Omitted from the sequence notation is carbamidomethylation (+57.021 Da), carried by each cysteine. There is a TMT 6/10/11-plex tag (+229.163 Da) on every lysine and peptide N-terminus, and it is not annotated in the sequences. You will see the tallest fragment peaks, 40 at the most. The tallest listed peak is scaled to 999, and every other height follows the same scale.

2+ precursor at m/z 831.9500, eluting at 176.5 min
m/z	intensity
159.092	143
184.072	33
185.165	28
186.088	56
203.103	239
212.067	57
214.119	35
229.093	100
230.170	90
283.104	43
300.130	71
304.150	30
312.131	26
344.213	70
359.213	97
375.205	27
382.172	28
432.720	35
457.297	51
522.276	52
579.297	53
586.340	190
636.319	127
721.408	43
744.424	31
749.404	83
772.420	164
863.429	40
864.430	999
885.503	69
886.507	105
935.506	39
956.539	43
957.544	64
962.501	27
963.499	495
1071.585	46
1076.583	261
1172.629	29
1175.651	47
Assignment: EYGGLDVLVNNAGI
Assignment confidence: near certain, 99%
PTMs: only the fixed ones
Formula: C71[13C]4H120N17[15N]O24
Cleavages seen: 9 of 13
Peptide ends: one end was not made by the enzyme
Fragment ions:
159.092	143	none
184.072	33	none
185.165	28	none
186.088	56	NA internal
203.103	239	none
212.067	57	none
214.119	35	VN internal
229.093	100	NN internal
230.170	90	cleaved tag
283.104	43	none
300.130	71	NNA internal
304.150	30	none
312.131	26	none
344.213	70	none
359.213	97	b1
375.205	27	none
382.172	28	none
432.720	35	none
457.297	51	none
522.276	52	b2
579.297	53	b3
586.340	190	none
636.319	127	b4
721.408	43	a5
744.424	31	none
749.404	83	b5
772.420	164	none
863.429	40	none
864.430	999	b6
885.503	69	none
886.507	105	none
935.506	39	a7
956.539	43	none
957.544	64	none
962.501	27	none
963.499	495	b7
1071.585	46	none
1076.583	261	b8
1172.629	29	none
1175.651	47	b9

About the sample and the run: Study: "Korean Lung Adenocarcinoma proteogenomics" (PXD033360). The sample was taken from Homo sapiens. Recorded for this sample: material: lung tissue; clinical group: never-smoker lung adenocarcinoma without EGFR or ALK alteration; extract: tryptic peptides, high-pH reversed-phase fraction, global proteome; fraction: 11. The enzyme used for digestion was trypsin. The peptide ions were fragmented by HCD; the mass spectrometer was Q Exactive.